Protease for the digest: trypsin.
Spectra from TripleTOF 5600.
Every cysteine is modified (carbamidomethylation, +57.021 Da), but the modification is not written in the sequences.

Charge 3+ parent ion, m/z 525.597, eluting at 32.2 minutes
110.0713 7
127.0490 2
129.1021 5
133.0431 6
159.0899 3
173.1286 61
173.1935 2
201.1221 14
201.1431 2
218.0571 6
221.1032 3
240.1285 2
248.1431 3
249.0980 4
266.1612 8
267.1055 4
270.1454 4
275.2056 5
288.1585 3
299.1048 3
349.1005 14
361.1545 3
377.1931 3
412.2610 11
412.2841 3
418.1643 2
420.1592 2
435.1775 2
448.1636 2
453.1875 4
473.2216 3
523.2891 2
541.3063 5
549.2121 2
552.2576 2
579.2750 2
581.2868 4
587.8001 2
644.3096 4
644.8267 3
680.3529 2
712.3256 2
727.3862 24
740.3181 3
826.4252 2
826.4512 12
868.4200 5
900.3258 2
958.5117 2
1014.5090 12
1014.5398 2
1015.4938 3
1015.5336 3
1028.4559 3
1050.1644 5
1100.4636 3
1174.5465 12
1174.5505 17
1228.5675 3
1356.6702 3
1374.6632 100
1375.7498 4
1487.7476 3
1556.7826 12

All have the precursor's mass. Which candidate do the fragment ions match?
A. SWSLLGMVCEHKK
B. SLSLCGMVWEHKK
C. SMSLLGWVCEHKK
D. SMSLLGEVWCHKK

B, i.e. SLSLCGMVWEHKK. Matched b and y ion counts: 5 for A, 12 for B, 4 for C and 3 for D.

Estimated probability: 99%
Fragment matches: 110.0713 immonium H | 129.1021 y1-H2O | 133.0431 immonium C(cam) | 159.0899 immonium W | 173.1286 a2 | 201.1221 b2 | 218.0571 internal-CG | 249.0980 internal-EH-H2O | 266.1612 internal-HK | 267.1055 internal-EH | 270.1454 b3-H2O | 275.2056 y2 | 288.1585 b3 | 349.1005 internal-CGM | 361.1545 internal-SLC | 412.2610 y3 | 435.1775 internal-WEH-H2O | 448.1636 internal-CGMV | 453.1875 internal-WEH | 523.2891 y4-H2O | 541.3063 y4 | 579.2750 y9-NH3 2+ | 644.3096 y10 2+ | 727.3862 y5 | 826.4512 y6 | 1014.5090 y8 | 1174.5505 y9 | 1356.6702 y11-H2O | 1374.6632 y11 | 1487.7476 y12